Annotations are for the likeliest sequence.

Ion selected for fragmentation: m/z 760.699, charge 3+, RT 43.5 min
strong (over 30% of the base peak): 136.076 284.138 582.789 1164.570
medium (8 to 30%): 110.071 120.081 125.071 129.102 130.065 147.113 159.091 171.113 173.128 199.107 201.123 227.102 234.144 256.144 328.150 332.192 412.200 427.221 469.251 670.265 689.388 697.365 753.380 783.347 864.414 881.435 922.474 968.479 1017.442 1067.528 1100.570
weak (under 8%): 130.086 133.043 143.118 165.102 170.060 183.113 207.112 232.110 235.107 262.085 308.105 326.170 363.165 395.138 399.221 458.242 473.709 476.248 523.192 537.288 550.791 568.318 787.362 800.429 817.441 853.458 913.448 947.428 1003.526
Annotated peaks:
y1 +K	147.11
y2 +S	234.14
y7	753.38
y8 +Q	881.44
y10 +PW	1164.57
y10(2+)	582.79
b2 +FC[+57.0215]	308.11
b3 +S	395.14
b5 +FQ	670.27
b6 +I	783.35
b8 +YA	1017.44
y1-H2O	129.10
y1-NH3	130.09
y8-CH4SO	817.44
y8-NH3	864.41
y9-CH4SO	1003.53
y10-CH4SO	1100.57
y10-CH4SO(2+)	550.79
AV-CO internal	143.12
AV internal	171.11
LS-CO internal	173.13
LS-H2O internal	183.11
LS internal	201.12
SF-CO internal	207.11
SF internal	235.11
PW-CO internal	256.14
PW internal	284.14
SFQ internal	363.17
PWQ internal	412.20
SFQI internal	476.25
imm. F	120.08
imm. C(cam)	133.04
imm. Y	136.08
imm. W	159.09
Proposed peptide: FC[+57.0215]SFQIYAVPWQGTM[+15.9949]TLSK
Estimated confidence: 0.99
Bond coverage: 10 of 18
Protein match: Cystatin-C (CST3, P01034)

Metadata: The specimen is from Homo sapiens. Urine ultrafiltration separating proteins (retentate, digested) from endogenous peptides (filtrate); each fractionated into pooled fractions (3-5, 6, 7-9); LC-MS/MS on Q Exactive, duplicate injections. Precursor fragmentation: HCD.